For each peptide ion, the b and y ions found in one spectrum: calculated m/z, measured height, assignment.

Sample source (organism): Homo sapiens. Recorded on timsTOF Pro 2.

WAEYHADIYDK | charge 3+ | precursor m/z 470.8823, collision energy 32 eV
258.124 620 b2
262.140 703 y2
425.203 999 y3
431.209 351 y7++
538.287 538 y4
653.314 531 y5
687.289 317 b5
724.351 351 y6
861.410 207 y7
873.353 186 b7

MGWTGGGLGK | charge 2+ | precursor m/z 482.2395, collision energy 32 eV
317.218 462 y3
374.240 786 y4
375.149 792 b3
431.261 202 y5
476.196 303 b4
488.283 276 y6
589.330 999 y7
775.410 260 y8
832.431 287 y9

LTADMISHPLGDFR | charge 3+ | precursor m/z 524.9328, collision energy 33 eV
322.187 916 y2
494.236 844 y4
532.244 987 b5
607.320 904 y5
704.373 820 y6
730.354 999 y13++
841.432 583 y7
928.464 738 y8
1041.548 274 y9

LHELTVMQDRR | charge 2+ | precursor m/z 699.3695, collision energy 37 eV
251.150 999 b2
331.220 599 y2
380.193 511 b3
574.306 799 y4
693.393 677 b6
804.414 633 y6
905.462 644 y7
1067.519 111 b9

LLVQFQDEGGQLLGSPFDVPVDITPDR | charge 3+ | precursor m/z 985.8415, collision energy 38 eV
326.244 571 b3
387.199 563 y3
456.743 999 y8++
488.246 500 y4
601.330 666 y5
637.325 674 y11++
685.851 793 y12++
716.357 389 y6
729.367 809 y13++
729.429 420 b6
757.878 341 y14++
815.426 396 y7
844.456 412 b7
870.962 611 y16++
912.479 523 y8
973.499 507 b8
1011.547 349 y9
1030.520 468 b9
1126.574 79 y10
1215.600 436 b11
1328.684 555 b12
1370.695 301 y12

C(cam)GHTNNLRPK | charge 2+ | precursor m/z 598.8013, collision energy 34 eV
244.166 999 y2
355.118 315 b3
456.166 552 b4
570.209 986 b5
627.394 789 y5
684.252 486 b6
741.437 828 y6
797.336 592 b7
842.484 762 y7
953.437 723 b8
979.543 828 y8
1036.565 828 y9

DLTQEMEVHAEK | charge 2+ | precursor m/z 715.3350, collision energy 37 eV
583.320 999 y5
712.362 446 y6
843.403 650 y7
972.445 456 y8
1083.478 669 b9
1100.504 320 y9

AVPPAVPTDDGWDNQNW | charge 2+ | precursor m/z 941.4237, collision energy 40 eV
319.140 999 y2
365.218 318 b4
436.255 410 b5
447.199 404 y3
535.324 468 b6
561.242 306 y4
919.369 133 y7
1034.396 271 y8
1206.579 329 b12
1347.524 254 y11

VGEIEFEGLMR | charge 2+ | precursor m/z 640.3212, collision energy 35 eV
286.140 639 b3
306.159 712 y2
399.224 622 b4
476.265 917 y4
605.308 442 y5
675.335 467 b6
752.376 246 y6
804.377 549 b7
881.419 999 y7
994.503 180 y8
1123.545 450 y9
1180.567 508 y10

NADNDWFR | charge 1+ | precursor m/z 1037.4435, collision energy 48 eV
301.114 999 b3
508.267 701 y3
623.294 716 y4
737.337 879 y5
863.332 686 b7
923.401 835 y7

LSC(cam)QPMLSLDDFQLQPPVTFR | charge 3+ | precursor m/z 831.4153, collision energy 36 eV
310.182 508 y5++
358.708 574 y6++
423.235 298 y3
489.213 657 b4
522.303 386 y4
619.356 292 y5
716.409 999 y6
717.306 99 b6
830.390 475 b7
844.468 155 y7
917.422 121 b8
957.552 508 y8
1030.506 127 b9
1085.610 326 y9
1146.561 568 y19++
1260.560 121 b11
1407.628 132 b12
1535.687 166 b13